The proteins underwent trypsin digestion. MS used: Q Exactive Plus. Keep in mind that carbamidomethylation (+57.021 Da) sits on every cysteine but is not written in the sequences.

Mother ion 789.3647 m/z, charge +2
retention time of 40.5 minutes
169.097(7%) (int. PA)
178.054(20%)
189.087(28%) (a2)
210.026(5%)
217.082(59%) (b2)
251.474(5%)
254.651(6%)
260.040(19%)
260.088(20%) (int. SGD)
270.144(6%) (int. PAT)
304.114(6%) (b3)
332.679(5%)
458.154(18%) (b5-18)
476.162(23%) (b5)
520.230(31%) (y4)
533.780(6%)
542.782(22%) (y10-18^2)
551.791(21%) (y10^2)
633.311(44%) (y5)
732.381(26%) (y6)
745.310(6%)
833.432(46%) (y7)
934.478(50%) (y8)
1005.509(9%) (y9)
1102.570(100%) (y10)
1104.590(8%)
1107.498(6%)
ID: SESGDPATTVINCAR (confidence 99%)
Molecular formula: C62H104N20O26S; Share of listed intensity explained: 86%; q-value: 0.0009; Measured neutral mass: 1576.715 Da; Order taken from the database: S1-E2, G4-D5, N12-R15